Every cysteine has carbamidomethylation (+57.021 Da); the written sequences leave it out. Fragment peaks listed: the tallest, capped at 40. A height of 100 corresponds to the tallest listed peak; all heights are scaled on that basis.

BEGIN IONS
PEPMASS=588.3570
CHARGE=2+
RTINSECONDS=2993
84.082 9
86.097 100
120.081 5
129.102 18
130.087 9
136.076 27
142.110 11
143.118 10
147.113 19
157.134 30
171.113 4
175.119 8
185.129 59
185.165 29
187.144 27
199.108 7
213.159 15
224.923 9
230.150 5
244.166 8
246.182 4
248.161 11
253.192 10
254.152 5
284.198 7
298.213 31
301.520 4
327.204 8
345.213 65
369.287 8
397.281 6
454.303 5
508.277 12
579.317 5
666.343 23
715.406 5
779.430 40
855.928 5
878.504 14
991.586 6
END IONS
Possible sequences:
#1 LALVLSAYPTK (confidence 99%)
Monoisotopic mass: 1174.6962 Da
Share of listed intensity explained: 83%
Cleavages seen: 9 of 10
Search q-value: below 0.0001
From protein: Cobaltochelatase subunit CobN (cobN, A0ABY6I545)
Taxon: Streptomyces peucetius
Neutral mass: 1174.699 Da
Annotation:
147.113,y1
248.161,y2
345.213,y3
508.277,y4
579.317,y5
666.343,y6
779.430,y7
878.504,y8
991.586,y9
185.129,b2
298.213,b3
397.281,b4
129.102,y1-18
130.087,y1-17
230.150,y2-18
327.204,y3-18
157.134,a2
369.287,a4
171.113,int. PT-28
185.165,int. LV-28
199.108,int. PT
213.159,int. LV
284.198,int. ALV
84.082,imm. K-17
86.097,imm. L/I
136.076,imm. Y

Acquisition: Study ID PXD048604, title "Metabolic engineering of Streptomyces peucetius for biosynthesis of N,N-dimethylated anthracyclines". Sample: Streptomyces peucetius subsp. caesius. Proteins were proteolysed with trypsin. Instrument and fragmentation method: Q Exactive HF, HCD.